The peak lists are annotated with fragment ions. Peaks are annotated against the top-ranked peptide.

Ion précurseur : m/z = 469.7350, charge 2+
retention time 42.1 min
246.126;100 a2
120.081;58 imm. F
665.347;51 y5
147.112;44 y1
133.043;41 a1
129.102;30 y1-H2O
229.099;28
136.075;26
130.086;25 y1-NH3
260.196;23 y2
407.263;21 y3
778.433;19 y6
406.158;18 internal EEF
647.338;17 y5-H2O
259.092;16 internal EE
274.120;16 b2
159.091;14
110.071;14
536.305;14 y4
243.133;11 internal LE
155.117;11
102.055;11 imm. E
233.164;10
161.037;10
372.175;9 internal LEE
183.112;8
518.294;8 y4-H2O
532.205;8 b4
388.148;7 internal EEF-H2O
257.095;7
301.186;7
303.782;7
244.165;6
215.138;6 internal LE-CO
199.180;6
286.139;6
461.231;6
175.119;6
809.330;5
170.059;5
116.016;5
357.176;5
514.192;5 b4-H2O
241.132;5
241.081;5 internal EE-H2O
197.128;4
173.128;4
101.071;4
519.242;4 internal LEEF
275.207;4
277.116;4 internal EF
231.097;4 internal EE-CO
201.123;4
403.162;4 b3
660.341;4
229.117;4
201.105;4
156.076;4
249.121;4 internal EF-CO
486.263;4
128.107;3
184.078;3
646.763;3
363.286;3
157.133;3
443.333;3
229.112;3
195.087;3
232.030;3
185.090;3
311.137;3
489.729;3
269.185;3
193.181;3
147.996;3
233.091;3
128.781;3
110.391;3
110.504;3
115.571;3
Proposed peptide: C(cam)LEEFLK 0.99
Modifications: carbamidomethylation on C1
Molecular formula: C42H67N9O13S
Theoretical neutral mass: 937.4579 Da
Backbone bonds with an ion: 6 of 6
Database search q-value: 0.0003
Observed mass: 937.455 Da

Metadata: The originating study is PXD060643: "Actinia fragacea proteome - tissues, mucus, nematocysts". The sample analysed here came from Actinia fragacea. Cleavage enzyme: trypsin. Note that the data were acquired on Q Exactive HF with HCD fragmentation.